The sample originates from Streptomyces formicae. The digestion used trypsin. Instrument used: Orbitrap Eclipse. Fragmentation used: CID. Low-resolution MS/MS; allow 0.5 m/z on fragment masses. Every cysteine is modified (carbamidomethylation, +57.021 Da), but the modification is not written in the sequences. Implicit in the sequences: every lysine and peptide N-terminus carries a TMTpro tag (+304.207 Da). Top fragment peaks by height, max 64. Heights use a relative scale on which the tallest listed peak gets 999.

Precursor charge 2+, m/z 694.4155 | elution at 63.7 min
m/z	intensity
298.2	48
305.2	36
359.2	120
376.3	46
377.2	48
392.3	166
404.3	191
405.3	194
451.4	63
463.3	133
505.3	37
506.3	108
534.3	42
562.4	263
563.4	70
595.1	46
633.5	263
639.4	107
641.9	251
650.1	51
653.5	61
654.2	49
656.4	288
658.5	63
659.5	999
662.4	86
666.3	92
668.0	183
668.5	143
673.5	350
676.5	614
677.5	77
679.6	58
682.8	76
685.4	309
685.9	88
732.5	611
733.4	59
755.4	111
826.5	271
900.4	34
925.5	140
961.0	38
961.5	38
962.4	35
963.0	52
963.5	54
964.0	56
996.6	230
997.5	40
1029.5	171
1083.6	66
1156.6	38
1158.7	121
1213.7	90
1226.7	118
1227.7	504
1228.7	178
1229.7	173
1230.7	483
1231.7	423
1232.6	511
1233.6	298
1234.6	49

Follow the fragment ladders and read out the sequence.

Taking the precursor at m/z 694.4155 with its charge of 2+, we get a neutral mass of 1386.816 Da.

y series (read from the C-terminus; start 19.018, water plus a proton):
y ion 359.2: +340.2 = a gap, left open
y ion 656.4: +297.2 = a gap consistent with C(+57.02) + H
y ion 755.4: +99.0 = V
y ion 826.5: +71.1 = A
y ion 925.5: +99.0 = V
y ion 996.6: +71.1 = A
What remains between the final y ion and the whole peptide (MH+)? 391.2 = S with the terminal +304.21

b ions, from the N-terminus, starting at a proton (1.007):
b1 392.3: +391.3 = S with the terminal +304.21
b2 463.3: +71.0 = A
b3 562.4: +99.1 = V
b4 633.5: +71.1 = A
b5 732.5: +99.0 = V
b7 900.4: +167.9 = a gap consistent with A + P
b8 1029.5: +129.1 = E
b10 1213.7: +184.2 = a gap consistent with A + L/I, or P + S
Remaining mass between the last b ion and MH+ - H2O: 156.1 = R

These singly charged ions give only part of the sequence: SAVAV{167.9}E{184.2}R.

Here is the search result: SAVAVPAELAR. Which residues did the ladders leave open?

PA weighs 168.090, for the gap of 167.9.
LA weighs 184.121, for the gap of 184.2.
The whole peptide comes to 1386.816 Da, against 1386.816 measured.

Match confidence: 99%
What each peak is: 359.2 -> y3; 656.4 -> y6; 755.4 -> y7; 826.5 -> y8; 925.5 -> y9; 996.6 -> y10; 392.3 -> b1; 463.3 -> b2; 562.4 -> b3; 633.5 -> b4; 732.5 -> b5; 900.4 -> b7; 1029.5 -> b8; 1213.7 -> b10; 639.4 -> y6-NH3; 534.3 -> a3; 685.4 -> precursor-H2O++; 563.4 -> b3 isotope; 733.4 -> b5 isotope; 997.5 -> y10 isotope